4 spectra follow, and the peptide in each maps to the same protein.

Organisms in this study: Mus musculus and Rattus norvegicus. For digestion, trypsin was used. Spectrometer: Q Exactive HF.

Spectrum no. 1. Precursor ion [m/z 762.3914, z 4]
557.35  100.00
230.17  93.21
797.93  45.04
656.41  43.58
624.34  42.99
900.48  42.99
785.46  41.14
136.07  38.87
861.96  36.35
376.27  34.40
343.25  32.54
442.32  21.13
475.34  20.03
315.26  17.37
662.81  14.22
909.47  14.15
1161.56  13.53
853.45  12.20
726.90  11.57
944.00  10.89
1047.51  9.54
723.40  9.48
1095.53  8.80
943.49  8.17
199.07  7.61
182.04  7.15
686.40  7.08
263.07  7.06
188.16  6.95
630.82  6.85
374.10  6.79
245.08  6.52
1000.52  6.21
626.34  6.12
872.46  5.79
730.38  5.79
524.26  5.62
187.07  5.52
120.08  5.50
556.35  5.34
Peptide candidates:
1) (+229.16)-LVDVEDM(+15.99)NYQAAK(+229.16)GEGEVC(+45.99)VK(+229.16) (firm, 99%)
Annotated peaks:
- b3, 557.35
- cleaved tag, 230.17
- y11++, 797.93
- b4, 656.41
- y3, 624.34
- b6, 900.48
- b5, 785.46
- imm. Y, 136.07
- y12++, 861.96
- y1, 376.27
- b1, 343.25
- b2, 442.32
- y2, 475.34
- a1, 315.26
- y6, 909.47
- b8, 1161.56
- y12-NH3++, 853.45
- y9++, 726.90
- y13++ M+1, 944.00
- b7, 1047.51
- y4, 723.40
- y8, 1095.53
- y13++, 943.49
- int. DM(+15.99), 263.07
- int. ED, 245.08
- y14++, 1000.52
- int. GE, 187.07

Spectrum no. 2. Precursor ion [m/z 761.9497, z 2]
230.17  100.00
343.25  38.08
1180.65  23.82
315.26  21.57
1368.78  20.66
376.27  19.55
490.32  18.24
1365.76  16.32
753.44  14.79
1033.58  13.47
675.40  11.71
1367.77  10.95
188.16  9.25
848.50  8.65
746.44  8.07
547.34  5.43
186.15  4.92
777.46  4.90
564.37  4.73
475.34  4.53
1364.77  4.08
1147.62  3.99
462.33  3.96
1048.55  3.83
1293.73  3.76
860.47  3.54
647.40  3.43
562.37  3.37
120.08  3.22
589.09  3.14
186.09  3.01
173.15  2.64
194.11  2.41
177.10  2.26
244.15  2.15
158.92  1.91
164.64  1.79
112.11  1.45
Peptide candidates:
1) (+229.16)-IFGQANTSVK(+229.16) (firm, 99%)
Annotated peaks:
- cleaved tag, 230.17
- b1, 343.25
- y9, 1180.65
- a1, 315.26
- y1, 376.27
- b2, 490.32
- parent-NH3++, 753.44
- y8, 1033.58
- b4, 675.40
- y6, 848.50
- b5, 746.44
- b3, 547.34
- y5, 777.46
- y2, 475.34
- b9, 1147.62
- a2, 462.33
- b8, 1048.55
- b6, 860.47
- a4, 647.40
- y3, 562.37
- imm. F, 120.08
- int. GQ, 186.09

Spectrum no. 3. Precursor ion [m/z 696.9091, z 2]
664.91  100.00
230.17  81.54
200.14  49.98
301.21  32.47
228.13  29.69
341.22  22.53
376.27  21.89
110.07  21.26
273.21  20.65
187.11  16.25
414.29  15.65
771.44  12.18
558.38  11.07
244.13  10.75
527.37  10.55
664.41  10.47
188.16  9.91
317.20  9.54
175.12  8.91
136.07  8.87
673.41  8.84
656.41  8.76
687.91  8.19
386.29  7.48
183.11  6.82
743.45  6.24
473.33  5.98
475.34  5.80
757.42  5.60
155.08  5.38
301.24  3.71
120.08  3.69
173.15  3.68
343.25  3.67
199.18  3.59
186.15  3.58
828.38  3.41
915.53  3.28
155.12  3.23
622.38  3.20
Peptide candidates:
1) (+229.16)-AILEDM(+15.99)VK(+229.16) (firm, 99%)
Annotated peaks:
- parent-CH4SO++, 664.91
- cleaved tag, 230.17
- b1, 301.21
- y1, 376.27
- a1, 273.21
- b2, 414.29
- b5, 771.44
- y3-CH4SO, 558.38
- b3, 527.37
- y4-CH4SO, 673.41
- b4, 656.41
- a2, 386.29
- y2, 475.34
- y6-CH4SO, 915.53
- y3, 622.38

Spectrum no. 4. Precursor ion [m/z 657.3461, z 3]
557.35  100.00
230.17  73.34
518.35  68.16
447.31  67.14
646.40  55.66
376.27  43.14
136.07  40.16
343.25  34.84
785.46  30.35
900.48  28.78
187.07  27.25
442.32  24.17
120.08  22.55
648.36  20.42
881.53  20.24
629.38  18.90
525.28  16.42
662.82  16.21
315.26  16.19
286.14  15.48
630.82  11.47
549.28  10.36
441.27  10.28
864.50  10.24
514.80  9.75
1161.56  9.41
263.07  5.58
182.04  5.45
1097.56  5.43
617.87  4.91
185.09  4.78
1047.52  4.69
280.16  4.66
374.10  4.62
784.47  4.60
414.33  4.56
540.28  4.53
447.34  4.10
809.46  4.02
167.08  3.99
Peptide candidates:
1) (+229.16)-LVDVEDM(+15.99)NYQAAK(+229.16) (firm, 99%)
Annotated peaks:
- b3, 557.35
- cleaved tag, 230.17
- y3, 518.35
- y2, 447.31
- y4, 646.40
- y1, 376.27
- imm. Y, 136.07
- b1, 343.25
- b5, 785.46
- b6, 900.48
- b2, 442.32
- y4-NH3, 629.38
- a1, 315.26
- b8, 1161.56
- int. DM(+15.99), 263.07
- b8-CH4SO, 1097.56
- b7, 1047.52
- a2, 414.33
- y5, 809.46

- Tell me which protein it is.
  Long-chain-fatty-acid--CoA ligase 1 (Acsl1, P18163, Rattus norvegicus).

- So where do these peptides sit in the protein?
  IFGQANTSVK (378-387), LVDVEDMNYQAAK (492-504), LVDVEDMNYQAAKGEGEVCVK (492-512), AILEDMVK (634-641).

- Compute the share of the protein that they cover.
  39 out of 699 residues (6%).